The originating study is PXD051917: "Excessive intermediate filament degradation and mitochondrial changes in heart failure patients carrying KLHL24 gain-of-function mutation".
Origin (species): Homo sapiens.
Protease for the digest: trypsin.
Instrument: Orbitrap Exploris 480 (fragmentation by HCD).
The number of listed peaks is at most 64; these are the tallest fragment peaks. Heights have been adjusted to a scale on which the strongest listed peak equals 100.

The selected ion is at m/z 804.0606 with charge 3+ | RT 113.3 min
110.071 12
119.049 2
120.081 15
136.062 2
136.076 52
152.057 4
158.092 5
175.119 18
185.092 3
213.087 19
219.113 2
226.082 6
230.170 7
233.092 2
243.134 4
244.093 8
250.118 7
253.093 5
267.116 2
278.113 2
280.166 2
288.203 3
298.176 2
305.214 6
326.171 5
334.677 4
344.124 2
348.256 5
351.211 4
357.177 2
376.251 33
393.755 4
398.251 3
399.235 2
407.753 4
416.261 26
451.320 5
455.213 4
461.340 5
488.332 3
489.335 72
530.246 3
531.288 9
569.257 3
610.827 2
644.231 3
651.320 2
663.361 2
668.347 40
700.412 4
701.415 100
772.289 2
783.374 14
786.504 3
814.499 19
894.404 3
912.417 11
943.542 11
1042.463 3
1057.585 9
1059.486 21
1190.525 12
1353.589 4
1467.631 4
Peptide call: (+304.21)-ALPDIENYMFEN(+0.98)HDQLR - 99%
Theoretical neutral mass: 2409.1596 Da
Mass error: +0.2 ppm
Bond coverage: 15 of 16
Protein match: Protein unc-45 homolog B (UNC45B, Q8IWX7)
Protein positions: 762-778
Observed mass: 2409.160 Da
Stretches of unproven order: P3-D4
Fragment ions: 110.071 = immonium H, 120.081 = immonium F, 136.076 = immonium Y, 158.092 = y1-NH3, 175.119 = y1, 185.092 = internal PD-CO, 213.087 = internal PD, 226.082 = internal EN-H2O, 243.134 = internal IE, 244.093 = internal EN, 250.118 = internal NY-CO, 253.093 = internal N(+0.98)H, 278.113 = internal NY, 288.203 = y2, 305.214 = cleaved tag, 326.171 = internal LPD, 334.677 = y5^2, 348.256 = a1, 357.177 = internal IEN, 376.251 = b1, 398.251 = y3-H2O, 399.235 = y3-NH3, 416.261 = y3, 455.213 = internal PDIE, 461.340 = a2, 489.335 = b2, 530.246 = y8^2, 531.288 = y4, 569.257 = internal PDIEN, 651.320 = y5-NH3, 668.347 = y5, 701.415 = b4, 783.374 = y6, 786.504 = a5, 814.499 = b5, 894.404 = y7-H2O, 912.417 = y7, 943.542 = b6, 1042.463 = y8-NH3, 1057.585 = b7, 1059.486 = y8, 1190.525 = y9, 1353.589 = y10, 1467.631 = y11